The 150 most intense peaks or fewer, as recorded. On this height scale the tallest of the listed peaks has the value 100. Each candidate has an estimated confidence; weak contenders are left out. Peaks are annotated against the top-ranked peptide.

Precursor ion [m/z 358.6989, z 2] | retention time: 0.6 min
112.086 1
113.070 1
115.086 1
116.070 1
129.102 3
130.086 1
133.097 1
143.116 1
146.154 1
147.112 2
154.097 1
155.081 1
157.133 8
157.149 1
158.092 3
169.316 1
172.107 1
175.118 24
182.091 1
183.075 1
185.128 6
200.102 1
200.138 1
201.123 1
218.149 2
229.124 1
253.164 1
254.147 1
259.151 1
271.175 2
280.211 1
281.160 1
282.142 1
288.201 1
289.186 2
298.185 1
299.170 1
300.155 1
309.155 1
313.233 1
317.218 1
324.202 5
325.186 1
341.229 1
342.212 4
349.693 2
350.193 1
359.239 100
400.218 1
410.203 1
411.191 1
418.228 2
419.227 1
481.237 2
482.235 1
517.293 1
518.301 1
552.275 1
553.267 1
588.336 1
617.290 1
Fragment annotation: 147.112: y1, 218.149: y2, 289.186: y3, 418.228: y4, 517.293: y5, 259.151: y5(2+), 588.336: y6, 200.102: b2, 299.170: b3, 129.102: y1-H2O, 130.086: y1-NH3, 200.138: y2-H2O, 201.123: y2-NH3, 400.218: y4-H2O, 182.091: b2-H2O, 183.075: b2-NH3, 281.160: b3-H2O, 282.142: b3-NH3, 410.203: b4-H2O, 481.237: b5-H2O, 552.275: b6-H2O, 172.107: a2, 271.175: a3, 349.693: precursor-H2O(2+), 300.155: internal-AVE, 350.193: precursor-H2O(2+) iso1, 518.301: y5 iso1
Peptide candidates:
  QAVEAAK (0.99)
Modified residues: none
Calculated mass: 715.3865 Da
Bond coverage: 6 of 6
Protein: Small ribosomal subunit protein mS22 (MRPS22, P82650)
Observed mass: 715.383 Da

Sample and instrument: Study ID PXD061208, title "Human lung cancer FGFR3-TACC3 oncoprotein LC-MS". Sample origin: Homo sapiens. The enzyme used for digestion was trypsin. Recorded with HCD fragmentation (instrument: Orbitrap Exploris 480).